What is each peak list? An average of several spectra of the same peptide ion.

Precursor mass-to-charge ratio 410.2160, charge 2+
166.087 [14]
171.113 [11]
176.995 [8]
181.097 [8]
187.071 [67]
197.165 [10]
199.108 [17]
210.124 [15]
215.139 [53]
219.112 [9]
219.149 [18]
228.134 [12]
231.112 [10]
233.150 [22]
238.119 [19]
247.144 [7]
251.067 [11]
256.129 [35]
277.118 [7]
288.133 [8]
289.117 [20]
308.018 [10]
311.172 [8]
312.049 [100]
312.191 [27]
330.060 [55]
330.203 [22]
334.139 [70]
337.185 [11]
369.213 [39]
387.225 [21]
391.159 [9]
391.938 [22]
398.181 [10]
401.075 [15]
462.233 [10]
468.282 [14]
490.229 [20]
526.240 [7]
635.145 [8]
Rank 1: DAFVGPTL [confident, 99%]
What each peak is:
334.139	b3
187.071	b2
215.139	y2-H2O
369.213	y4-H2O
256.129	internal GPT
312.191	y3-H2O
233.150	y2
330.203	y3
387.225	y4
490.229	b5
238.119	internal GPT-H2O
219.149	internal FV-CO
199.108	internal PT
468.282	y5-H2O
171.113	internal PT-CO
462.233	a5
219.112	internal AF
181.097	internal PT-H2O
247.144	internal FV

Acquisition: In terms of species, the sample is from Escherichia coli. The fragments were produced by HCD.